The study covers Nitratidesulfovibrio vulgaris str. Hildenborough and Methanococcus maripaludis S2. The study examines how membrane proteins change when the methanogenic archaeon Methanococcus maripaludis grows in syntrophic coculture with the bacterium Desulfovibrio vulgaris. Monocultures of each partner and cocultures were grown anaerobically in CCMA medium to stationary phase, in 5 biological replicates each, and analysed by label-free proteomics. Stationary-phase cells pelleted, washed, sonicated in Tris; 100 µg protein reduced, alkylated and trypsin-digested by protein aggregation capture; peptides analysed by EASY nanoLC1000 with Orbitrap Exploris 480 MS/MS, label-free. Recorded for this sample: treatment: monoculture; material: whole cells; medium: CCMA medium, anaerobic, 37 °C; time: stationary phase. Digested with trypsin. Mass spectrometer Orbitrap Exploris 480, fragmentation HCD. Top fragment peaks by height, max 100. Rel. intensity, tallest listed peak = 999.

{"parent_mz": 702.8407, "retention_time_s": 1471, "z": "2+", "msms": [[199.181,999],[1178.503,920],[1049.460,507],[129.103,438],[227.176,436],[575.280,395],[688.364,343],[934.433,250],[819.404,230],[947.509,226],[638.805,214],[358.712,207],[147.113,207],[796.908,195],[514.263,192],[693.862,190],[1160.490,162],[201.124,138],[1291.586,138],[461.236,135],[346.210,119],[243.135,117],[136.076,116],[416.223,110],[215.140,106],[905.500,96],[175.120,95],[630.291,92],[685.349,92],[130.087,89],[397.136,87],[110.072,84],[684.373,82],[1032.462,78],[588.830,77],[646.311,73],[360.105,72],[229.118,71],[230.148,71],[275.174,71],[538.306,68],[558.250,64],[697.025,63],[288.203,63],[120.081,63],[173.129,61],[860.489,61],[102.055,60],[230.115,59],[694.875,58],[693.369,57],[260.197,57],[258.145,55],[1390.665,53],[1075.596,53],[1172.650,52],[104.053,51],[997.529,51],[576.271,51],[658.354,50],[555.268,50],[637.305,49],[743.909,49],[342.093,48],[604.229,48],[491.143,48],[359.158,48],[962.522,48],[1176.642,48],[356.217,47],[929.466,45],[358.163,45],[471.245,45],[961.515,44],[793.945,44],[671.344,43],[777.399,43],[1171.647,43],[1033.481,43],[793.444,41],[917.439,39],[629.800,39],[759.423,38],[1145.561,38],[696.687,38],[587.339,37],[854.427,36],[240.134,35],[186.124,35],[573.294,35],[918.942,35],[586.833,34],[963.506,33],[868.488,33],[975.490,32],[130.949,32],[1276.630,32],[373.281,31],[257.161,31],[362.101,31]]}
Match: LLEDDMINDAQK
Confidence: 75%
Close rivals: LLEDDMLNDAQK (prob. 25%)
Annotation, taking the likeliest candidate: immonium E 102.055; immonium M 104.053; y1-H2O 129.103; y1-NH3 130.087; y1 147.113; a2 199.181; internal LE-CO 215.140; b2 227.176; internal LE 243.135; y2-H2O 257.161; y2-NH3 258.145; y2 275.174; internal EDD-H2O 342.093; y3 346.210; b3 356.217; internal LED 358.163; internal EDD 360.105; internal DDM 362.101; y4 461.236; b4 471.245; internal EDDM 491.143; y5-NH3 558.250; y5 575.280; y6-NH3 671.344; y6 688.364; y7 819.404; y8 934.433; y9 1049.460; y10-H2O 1160.490; y10 1178.503; y11 1291.586